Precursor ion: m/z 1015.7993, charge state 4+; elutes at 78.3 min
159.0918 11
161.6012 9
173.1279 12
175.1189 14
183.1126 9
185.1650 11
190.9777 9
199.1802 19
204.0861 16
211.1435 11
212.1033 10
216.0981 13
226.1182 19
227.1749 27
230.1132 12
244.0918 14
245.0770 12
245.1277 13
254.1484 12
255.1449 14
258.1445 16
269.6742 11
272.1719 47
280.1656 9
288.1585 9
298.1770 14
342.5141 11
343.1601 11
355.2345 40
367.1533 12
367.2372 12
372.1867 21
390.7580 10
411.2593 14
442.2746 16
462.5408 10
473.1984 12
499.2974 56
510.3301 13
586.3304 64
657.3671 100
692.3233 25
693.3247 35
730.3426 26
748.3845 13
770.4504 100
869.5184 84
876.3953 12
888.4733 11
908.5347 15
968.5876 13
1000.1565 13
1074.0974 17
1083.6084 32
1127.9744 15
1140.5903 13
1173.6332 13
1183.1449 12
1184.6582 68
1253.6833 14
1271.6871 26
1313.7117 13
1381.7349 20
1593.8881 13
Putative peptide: LLQMDEPSIIVPALRSVGNIVTGTDQQTDVVIASGGLPR
ID confidence: high
Alternative assignments: none
Elemental formula: C176H299N49O58S | Calculated monoisotopic mass: 4059.1674 Da | Cleavages seen: 16 of 38 | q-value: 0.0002 | From protein: Importin subunit alpha (Pen, P52295) | Protein positions: 290-328 | Taxon: Drosophila melanogaster | Neutral mass: 4059.168 Da | Order not fixed by the main ion series: M4-E6, P7-I10, V11-I20, V21-Q27, G36-L37
Labelled peaks: 175.1189 y1, 199.1802 a2, 211.1435 int LP, 212.1033 int QT-H2O, 216.0981 int ASG, 227.1749 b2, 230.1132 int QT, 244.0918 int DQ, 245.0770 int DE, 255.1449 y2-NH3, 258.1445 int VTG, 272.1719 y2, 280.1656 int PSI-H2O, 298.1770 int PSI, 355.2345 b3, 411.2593 int PSII, 442.2746 y4, 473.1984 int TDQQ, 499.2974 y5, 510.3301 int PSIIV, 586.3304 y6, 657.3671 y7, 730.3426 b6, 770.4504 y8, 869.5184 y9, 968.5876 y10, 1074.0974 b20^2+, 1083.6084 y11, 1140.5903 b10, 1184.6582 y12

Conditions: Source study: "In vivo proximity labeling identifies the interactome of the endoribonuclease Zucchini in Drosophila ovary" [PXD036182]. The biological material was derived from Drosophila melanogaster. Protease for the digest: trypsin. Mass spectrometer Orbitrap Eclipse, fragmentation HCD.